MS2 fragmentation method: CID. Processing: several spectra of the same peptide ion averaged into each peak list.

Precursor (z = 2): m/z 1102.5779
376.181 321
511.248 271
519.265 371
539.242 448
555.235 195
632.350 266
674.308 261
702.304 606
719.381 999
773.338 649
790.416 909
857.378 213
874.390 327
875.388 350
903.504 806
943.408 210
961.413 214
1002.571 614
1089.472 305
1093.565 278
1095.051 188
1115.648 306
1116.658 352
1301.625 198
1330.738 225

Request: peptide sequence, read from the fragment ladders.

Precursor record: m/z 1102.5779 | charge 2+ | neutral mass 2203.141 Da.

y ladder as read from the C-terminus, with water plus a proton (19.018) as the base:
y(n) 519.265: +500.247 = an unresolved gap
y(n) 632.350: +113.085 = L/I
y(n) 719.381: +87.031 = S
y(n) 790.416: +71.035 = A
y(n) 903.504: +113.088 = L/I
y(n) 1002.571: +99.067 = V
y(n) 1115.648: +113.077 = L/I
y(n) 1330.738: +215.090 = maybe N + T, or Q + S; order not shown
From the final y ion to the full peptide (MH+): 873.41 = an unresolved gap

b ladder (N-terminus first), start = proton (1.007):
b(n) 376.181: +375.174 = an unresolved gap
b(n) 539.242: +163.061 = Y
b(n) 702.304: +163.062 = Y
b(n) 773.338: +71.034 = A
b(n) 874.390: +101.052 = T
b(n) 961.413: +87.023 = S
b(n) 1089.472: +128.059 = Q
b(n) 1301.625: +212.153 = maybe L/I + V; order not shown

Together the steps give [gap 375.174]YYATSQLVLASL[gap 500.247], with each open stretch written as its mass. Mass does not tell L from I, so L stands for either.

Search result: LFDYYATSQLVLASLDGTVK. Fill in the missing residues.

375.174 = LFD (calculated 375.179)
500.247 = DGTVK (calculated 500.259)
Peptide mass: 2203.141 Da (calculated).

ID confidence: 0.99
Peak annotations:
719.381 → y7
790.416 → y8
903.504 → y9
773.338 → b6
1002.571 → y10
702.304 → b5
539.242 → b4
519.265 → y5
1116.658 → y11 iso1
875.388 → b7 iso1
874.390 → b7
376.181 → b3
1115.648 → y11
1089.472 → b9
1093.565 → p-H2O^2
511.248 → a4
632.350 → y6
674.308 → a5
1330.738 → y13
961.413 → b8
943.408 → b8-H2O
1301.625 → b11